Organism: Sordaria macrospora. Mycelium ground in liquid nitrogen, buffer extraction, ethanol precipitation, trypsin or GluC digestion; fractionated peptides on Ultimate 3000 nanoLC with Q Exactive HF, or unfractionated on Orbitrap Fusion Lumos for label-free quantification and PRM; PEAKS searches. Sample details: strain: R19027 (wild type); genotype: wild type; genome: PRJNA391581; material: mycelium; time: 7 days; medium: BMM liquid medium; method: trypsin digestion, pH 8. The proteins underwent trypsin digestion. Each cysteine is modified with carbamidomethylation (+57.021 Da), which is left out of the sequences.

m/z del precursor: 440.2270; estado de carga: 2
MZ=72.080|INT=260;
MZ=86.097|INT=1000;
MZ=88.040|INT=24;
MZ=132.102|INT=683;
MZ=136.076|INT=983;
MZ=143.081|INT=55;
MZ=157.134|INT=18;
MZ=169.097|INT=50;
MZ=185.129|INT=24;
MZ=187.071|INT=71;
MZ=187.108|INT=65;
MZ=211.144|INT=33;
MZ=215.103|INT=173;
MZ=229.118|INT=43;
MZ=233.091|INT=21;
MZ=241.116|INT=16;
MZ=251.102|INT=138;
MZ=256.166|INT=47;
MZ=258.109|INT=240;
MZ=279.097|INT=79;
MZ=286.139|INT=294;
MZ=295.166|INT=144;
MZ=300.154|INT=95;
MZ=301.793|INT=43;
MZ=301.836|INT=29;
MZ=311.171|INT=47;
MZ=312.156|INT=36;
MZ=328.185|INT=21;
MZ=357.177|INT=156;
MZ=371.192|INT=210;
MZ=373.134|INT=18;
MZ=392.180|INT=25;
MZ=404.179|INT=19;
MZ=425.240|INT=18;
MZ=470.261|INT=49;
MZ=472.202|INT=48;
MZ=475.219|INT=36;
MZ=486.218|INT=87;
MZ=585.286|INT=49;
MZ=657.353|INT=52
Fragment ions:
132.102	y1
295.166	y2
215.103	b2
286.139	b3
357.177	b4
470.261	b5
585.286	b6
392.180	y3-H2O
187.108	a2
143.081	AA internal
157.134	AL-CO internal
185.129	AL internal
187.071	DA internal
229.118	LD internal
251.102	DY-CO internal
256.166	AAL internal
258.109	DAA internal
279.097	DY internal
300.154	ALD internal
371.192	DAAL internal
72.080	imm V
86.097	imm L/I
88.040	imm D
136.076	imm Y
Candidate sequences:
1. VDAALDYL: 0.99
Monoisotopic mass: 878.4385 Da; Bonds covered: 6 of 7; From protein: Transaldolase (SMACR_05032, A0A8S9A325); Residues: 71-78; Observed mass: 878.439 Da; Termini: one end was not made by the enzyme